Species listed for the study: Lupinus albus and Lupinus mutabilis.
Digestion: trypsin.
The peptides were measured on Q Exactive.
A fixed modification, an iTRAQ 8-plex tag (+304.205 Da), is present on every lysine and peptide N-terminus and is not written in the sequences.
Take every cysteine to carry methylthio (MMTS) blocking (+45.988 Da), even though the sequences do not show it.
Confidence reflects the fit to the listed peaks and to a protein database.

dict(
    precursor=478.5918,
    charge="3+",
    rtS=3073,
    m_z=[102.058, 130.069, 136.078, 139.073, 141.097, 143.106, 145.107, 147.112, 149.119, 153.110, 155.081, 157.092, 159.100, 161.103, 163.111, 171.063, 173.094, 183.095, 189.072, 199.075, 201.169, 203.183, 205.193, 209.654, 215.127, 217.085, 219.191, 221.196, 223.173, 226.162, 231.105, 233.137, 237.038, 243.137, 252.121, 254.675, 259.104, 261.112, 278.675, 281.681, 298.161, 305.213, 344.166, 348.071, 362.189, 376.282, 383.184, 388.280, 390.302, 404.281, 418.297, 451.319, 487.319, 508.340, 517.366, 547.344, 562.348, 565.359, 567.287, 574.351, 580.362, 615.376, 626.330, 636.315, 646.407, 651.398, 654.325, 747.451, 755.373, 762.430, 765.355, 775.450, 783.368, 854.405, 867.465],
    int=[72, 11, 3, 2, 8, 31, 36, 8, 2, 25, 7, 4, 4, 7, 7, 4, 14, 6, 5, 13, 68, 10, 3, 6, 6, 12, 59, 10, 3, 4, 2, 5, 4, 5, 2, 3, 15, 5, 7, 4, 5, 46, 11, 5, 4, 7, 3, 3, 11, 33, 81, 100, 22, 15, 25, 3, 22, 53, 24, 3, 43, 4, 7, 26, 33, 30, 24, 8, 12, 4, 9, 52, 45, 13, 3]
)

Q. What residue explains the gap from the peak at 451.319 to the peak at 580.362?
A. The residue mass of glutamate (E) is 129.043, which matches the gap of 129.043.

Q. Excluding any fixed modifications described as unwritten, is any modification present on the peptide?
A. Negative.

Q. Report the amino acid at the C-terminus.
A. Lysine (K).

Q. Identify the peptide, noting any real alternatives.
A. ICSEAEK, probability 0.99

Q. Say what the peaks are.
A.
- y1++, 226.162
- y2-H2O++, 281.681
- intact tag, 305.213
- a1, 390.302
- b1, 418.297
- y1, 451.319
- y2-H2O, 562.348
- b2, 567.287
- y2, 580.362
- a3, 626.330
- b3-H2O, 636.315
- y3, 651.398
- b3, 654.325
- a4, 755.373
- y4-H2O, 762.430
- b4-H2O, 765.355
- b4, 783.368
- b5, 854.405
- y5, 867.465

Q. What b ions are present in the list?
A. b1, b2, b3, b4 and b5.